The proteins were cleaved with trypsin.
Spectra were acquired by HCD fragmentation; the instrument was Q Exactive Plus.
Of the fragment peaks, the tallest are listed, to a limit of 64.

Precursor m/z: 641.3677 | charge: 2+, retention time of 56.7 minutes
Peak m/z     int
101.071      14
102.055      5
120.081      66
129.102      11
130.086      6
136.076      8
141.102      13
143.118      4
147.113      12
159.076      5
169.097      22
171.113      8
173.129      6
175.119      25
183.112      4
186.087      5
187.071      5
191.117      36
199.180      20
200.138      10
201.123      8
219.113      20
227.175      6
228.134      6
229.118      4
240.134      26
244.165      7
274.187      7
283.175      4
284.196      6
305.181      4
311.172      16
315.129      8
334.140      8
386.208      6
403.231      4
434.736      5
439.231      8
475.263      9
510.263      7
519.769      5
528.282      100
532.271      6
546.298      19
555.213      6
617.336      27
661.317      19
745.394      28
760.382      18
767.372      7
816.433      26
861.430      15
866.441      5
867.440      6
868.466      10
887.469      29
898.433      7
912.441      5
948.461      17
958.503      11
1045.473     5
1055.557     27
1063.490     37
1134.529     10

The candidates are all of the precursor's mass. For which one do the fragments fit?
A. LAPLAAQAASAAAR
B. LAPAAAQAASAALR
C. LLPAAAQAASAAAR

Answer C: LLPAAAQAASAAAR. Ion types: b and y; matched: 7 for A, 1 for B and 11 for C.

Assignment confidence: near certain
Peak labels:
mz,ion
175.119,y1
475.263,y5
546.298,y6
617.336,y7
745.394,y8
816.433,y9
887.469,y10
958.503,y11
1055.557,y12
528.282,y12^2+
227.175,b2
519.769,y12-17^2+
199.180,a2
240.134,int(PAA)
311.172,int(PAAA)
439.231,int(PAAAQ)
510.263,int(PAAAQA)
101.071,imm Q